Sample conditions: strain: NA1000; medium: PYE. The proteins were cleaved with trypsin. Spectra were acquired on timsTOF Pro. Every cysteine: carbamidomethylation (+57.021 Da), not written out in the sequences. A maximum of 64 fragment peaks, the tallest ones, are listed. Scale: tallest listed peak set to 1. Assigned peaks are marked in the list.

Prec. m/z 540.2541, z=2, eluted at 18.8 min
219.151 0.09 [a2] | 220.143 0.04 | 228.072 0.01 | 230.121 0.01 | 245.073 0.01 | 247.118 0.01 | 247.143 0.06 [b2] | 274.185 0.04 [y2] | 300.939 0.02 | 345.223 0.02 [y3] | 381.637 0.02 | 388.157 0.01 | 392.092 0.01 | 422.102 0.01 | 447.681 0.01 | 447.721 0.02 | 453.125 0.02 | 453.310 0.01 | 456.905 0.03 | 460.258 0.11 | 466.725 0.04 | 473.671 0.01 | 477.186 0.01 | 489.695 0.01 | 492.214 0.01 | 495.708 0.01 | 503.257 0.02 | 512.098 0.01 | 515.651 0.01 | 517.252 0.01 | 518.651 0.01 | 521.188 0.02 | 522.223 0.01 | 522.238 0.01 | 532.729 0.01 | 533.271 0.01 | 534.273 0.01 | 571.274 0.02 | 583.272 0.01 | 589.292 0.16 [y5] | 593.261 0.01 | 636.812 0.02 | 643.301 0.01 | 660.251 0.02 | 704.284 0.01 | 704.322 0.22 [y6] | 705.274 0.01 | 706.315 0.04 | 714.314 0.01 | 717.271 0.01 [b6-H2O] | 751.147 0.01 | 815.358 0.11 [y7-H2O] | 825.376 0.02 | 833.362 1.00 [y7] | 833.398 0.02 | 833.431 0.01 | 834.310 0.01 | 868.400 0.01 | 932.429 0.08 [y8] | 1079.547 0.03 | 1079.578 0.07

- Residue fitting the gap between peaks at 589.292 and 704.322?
  Gap of 115.030 observed, consistent with residue mass 115.027 for aspartate (D).

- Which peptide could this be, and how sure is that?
  FVEDEDAVR
Probability: 99%

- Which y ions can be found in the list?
  y2, y3, y5, y6, y7 and y8.

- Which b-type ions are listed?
  b2.

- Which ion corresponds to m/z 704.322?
  It is y6 at m/z 704.322: the last 6 residues (DEDAVR), charge 1+.